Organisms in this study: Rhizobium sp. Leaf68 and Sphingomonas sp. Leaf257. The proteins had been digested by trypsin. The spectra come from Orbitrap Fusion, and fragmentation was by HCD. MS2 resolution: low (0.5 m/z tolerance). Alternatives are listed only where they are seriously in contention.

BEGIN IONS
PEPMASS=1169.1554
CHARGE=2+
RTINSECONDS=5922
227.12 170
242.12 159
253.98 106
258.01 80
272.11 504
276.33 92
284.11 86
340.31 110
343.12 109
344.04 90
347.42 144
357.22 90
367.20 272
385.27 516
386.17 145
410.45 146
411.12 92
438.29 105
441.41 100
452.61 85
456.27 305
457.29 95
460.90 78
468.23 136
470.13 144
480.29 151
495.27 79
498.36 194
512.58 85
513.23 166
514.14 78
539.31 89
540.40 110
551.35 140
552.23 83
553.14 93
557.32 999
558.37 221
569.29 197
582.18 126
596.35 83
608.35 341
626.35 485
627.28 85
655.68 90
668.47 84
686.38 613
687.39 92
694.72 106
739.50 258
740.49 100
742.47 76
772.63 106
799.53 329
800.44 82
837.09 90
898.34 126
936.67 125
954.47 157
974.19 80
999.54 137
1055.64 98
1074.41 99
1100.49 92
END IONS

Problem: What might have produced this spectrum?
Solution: SAILLAGLNTPGETTVIEPIATR - 99%

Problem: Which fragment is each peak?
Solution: 557.32 y5, 686.38 y6, 385.27 b4, 272.11 b3, 626.35 b7, 608.35 b7-H2O, 799.53 y7, 367.20 b4-H2O, 739.50 b8, 558.37 y5 iso1, 569.29 b6, 498.36 b5, 954.47 b10, 480.29 b5-H2O, 386.17 b4 iso1, 551.35 b6-H2O, 999.54 y9, 740.49 b8 iso1, 687.39 y6 iso1, 1100.49 y10, 357.22 a4, 539.31 y5-H2O, 627.28 b7 iso1, 800.44 y7 iso1

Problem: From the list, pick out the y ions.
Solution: y5, y6, y7, y9 and y10.

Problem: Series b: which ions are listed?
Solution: b3, b4, b5, b6, b7, b8 and b10.

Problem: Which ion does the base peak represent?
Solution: The peak at m/z 557.32 is assigned to y5, which represents the last 5 residues (PIATR), charge 1+.